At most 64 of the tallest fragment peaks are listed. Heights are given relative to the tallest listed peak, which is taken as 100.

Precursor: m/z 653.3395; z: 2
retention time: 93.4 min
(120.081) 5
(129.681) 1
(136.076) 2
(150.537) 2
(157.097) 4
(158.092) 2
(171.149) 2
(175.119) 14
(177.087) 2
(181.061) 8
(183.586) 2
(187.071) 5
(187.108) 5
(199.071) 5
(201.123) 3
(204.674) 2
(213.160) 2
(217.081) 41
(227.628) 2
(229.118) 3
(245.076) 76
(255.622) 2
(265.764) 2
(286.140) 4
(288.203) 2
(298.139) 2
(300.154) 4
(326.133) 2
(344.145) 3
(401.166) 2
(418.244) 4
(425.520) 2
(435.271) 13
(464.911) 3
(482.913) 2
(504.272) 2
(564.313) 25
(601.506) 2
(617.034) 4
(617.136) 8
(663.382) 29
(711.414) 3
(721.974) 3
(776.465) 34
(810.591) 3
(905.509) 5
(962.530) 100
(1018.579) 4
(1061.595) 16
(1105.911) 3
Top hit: DEVGELVEFLR
How sure: confident
Formula: C58H92N14O20
Error: +2.5 ppm
Intensity explained: 84%
Backbone bonds with an ion: 9 of 10
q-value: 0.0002
Order taken from the database: D1-E2
Marked peaks:
(120.081) 5 [immonium F]
(129.681) 1 [?]
(136.076) 2 [?]
(150.537) 2 [?]
(157.097) 4 [int. VG]
(158.092) 2 [y1-17]
(171.149) 2 [?]
(175.119) 14 [y1]
(177.087) 2 [?]
(181.061) 8 [?]
(183.586) 2 [?]
(187.071) 5 [int. GE]
(187.108) 5 [?]
(199.071) 5 [?]
(201.123) 3 [int. EV-28]
(204.674) 2 [?]
(213.160) 2 [int. LV]
(217.081) 41 [a2]
(227.628) 2 [?]
(229.118) 3 [int. EV]
(245.076) 76 [b2]
(255.622) 2 [?]
(265.764) 2 [?]
(286.140) 4 [int. EVG]
(288.203) 2 [y2]
(298.139) 2 [?]
(300.154) 4 [int. GEL]
(326.133) 2 [b3-18]
(344.145) 3 [b3]
(401.166) 2 [b4]
(418.244) 4 [y3-17]
(425.520) 2 [?]
(435.271) 13 [y3]
(464.911) 3 [?]
(482.913) 2 [?]
(504.272) 2 [?]
(564.313) 25 [y4]
(601.506) 2 [?]
(617.034) 4 [?]
(617.136) 8 [?]
(663.382) 29 [y5]
(711.414) 3 [?]
(721.974) 3 [?]
(776.465) 34 [y6]
(810.591) 3 [?]
(905.509) 5 [y7]
(962.530) 100 [y8]
(1018.579) 4 [?]
(1061.595) 16 [y9]
(1105.911) 3 [?]

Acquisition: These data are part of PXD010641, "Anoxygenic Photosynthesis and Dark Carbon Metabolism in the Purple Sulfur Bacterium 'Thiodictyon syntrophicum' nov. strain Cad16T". Sampled organism(s): Candidatus Thiodictyon syntrophicum str. Cad16. Experimental condition: strain: Cad16T; genome: GCA_002813775.1; material: cells from in situ dialysis bag culture; medium: autotrophic Pfennig's medium II; setting: Lake Cadagno chemocline, in situ. Cleaved with trypsin. Instrument: Q Exactive; fragmentation: HCD.